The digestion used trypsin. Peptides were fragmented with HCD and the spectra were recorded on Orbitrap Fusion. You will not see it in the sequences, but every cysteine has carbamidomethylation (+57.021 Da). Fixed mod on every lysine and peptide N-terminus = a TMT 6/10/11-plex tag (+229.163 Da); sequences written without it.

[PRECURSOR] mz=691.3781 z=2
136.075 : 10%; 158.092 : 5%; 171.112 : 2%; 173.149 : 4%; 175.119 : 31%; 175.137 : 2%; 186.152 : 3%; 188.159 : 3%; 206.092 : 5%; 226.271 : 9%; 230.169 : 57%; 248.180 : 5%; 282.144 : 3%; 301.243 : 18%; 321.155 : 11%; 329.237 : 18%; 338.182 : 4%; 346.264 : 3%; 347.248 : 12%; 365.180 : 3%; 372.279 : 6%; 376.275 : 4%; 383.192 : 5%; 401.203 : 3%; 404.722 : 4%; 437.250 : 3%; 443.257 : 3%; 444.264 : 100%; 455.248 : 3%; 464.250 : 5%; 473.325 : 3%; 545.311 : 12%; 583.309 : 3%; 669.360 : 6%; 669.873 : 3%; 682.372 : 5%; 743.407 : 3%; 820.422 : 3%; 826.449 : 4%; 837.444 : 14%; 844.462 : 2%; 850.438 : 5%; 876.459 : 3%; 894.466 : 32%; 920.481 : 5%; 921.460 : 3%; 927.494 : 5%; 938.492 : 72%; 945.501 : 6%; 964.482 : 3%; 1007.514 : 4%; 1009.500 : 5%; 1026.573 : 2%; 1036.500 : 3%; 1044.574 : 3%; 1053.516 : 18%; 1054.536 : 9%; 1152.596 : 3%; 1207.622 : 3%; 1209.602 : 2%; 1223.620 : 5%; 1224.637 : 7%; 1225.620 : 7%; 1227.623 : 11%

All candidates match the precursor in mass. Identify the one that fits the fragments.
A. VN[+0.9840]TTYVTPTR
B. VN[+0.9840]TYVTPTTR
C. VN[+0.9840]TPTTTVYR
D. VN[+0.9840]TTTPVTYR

C = VN[+0.9840]TPTTTVYR.

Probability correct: 0.99
What each peak is: [(136.075, "imm. Y"), (158.092, "y1-17"), (175.119, "y1"), (230.169, "intact tag"), (301.243, "a1"), (321.155, "y2-17"), (329.237, "b1"), (338.182, "y2"), (401.203, "internal TPTT"), (437.250, "y3"), (444.264, "b2"), (545.311, "b3"), (682.372, "p-18^2+"), (743.407, "b5"), (820.422, "y7-17"), (826.449, "b6-18"), (837.444, "y7"), (844.462, "b6"), (920.481, "y8-18"), (921.460, "y8-17"), (927.494, "b7-18"), (938.492, "y8"), (945.501, "b7"), (1026.573, "b8-18"), (1036.500, "y9-17"), (1044.574, "b8"), (1053.516, "y9")]